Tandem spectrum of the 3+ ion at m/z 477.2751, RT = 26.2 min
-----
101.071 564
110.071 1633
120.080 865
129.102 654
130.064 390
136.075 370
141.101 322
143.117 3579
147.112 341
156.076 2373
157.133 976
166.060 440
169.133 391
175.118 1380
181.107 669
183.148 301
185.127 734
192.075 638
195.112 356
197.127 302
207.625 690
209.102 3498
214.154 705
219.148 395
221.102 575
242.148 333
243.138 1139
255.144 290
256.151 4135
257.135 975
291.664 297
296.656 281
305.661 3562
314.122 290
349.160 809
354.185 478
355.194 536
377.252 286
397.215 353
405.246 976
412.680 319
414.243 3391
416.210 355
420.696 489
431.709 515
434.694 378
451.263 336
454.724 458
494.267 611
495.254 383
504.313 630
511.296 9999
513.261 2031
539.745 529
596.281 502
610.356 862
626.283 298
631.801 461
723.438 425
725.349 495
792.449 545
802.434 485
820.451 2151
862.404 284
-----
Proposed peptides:
- KE[+57.0215]TPPPLVPPAAR [about even]
- [+57.0215]-KETPPPLVPPAAR [less likely]
- K[+57.0215]ETPPPLVPPAAR [less likely]
The peaks do not settle the modification site.
Neutral mass: 1428.803 Da
Explained peaks for the first candidate:
169.133	int(VP-CO)
175.118	y1
195.112	int(PP)
197.127	int(VP)
207.625	y4++
256.151	y5++
257.135	b4++
296.656	b5-H2O++
305.661	b5++
354.185	b6++
397.215	y4-NH3
405.246	int(PPPL)
414.243	y4
416.210	b3
494.267	y5-NH3
495.254	b4-H2O
504.313	int(PPPLV)
511.296	y5
513.261	b4
802.434	b7-H2O
820.451	b7

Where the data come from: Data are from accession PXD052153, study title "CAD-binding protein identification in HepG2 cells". Source organism: Homo sapiens. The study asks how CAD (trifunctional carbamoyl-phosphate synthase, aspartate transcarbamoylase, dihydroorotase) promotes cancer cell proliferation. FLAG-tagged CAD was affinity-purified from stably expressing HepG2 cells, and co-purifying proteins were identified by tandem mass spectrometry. Conditions of this sample: strain: HepG2; material: cell lysate; genotype: stable expression of FLAG-tagged CAD; treatment: pull-down with bait FLAG-CAD; extract: anti-FLAG M2 affinity purification, on-bead tryptic digest. Proteins were proteolysed with trypsin. MS instrument: Q Exactive | fragmentation: HCD.